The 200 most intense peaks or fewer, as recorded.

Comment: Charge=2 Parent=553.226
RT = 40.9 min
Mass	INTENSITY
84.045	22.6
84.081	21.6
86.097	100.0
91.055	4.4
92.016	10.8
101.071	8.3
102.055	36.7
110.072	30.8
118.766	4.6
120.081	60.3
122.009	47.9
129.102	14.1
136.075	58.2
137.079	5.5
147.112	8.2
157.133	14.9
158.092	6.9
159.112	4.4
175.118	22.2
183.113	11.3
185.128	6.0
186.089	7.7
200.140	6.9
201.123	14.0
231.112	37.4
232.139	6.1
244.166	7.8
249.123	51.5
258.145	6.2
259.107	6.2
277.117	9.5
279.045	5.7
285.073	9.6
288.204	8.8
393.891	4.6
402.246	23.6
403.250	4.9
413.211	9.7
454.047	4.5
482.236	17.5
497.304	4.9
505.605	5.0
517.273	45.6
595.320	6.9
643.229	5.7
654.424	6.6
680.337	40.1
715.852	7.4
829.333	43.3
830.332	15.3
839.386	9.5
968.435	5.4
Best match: EFC[+45.9877]YDNIR (prob. 0.99)
Formula: C47H68N12O15S2 | Cleavages seen: 6 of 7 | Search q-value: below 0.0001 | Protein's organism: Diaphorina citri | Residues the ladder does not order: E1-F2
Fragment ions:
imm. E-H2O	84.045
imm. L/I	86.097
a(1)	102.055
imm. F	120.081
imm. Y	136.075
imm. Y isotope	137.079
y(1)-NH3	158.092
y(1)	175.118
a(2)	249.123
b(2)-H2O	259.107
b(2)	277.117
y(2)	288.204
y(3)	402.246
y(3) isotope	403.250
y(4)	517.273
y(5)	680.337
y(6)	829.333
y(6) isotope	830.332

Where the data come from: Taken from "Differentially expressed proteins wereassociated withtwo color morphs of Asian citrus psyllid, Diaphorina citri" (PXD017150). Organism(s): Diaphorina citri. Proteins were cut into peptides with trypsin. Instrument used: Q Exactive.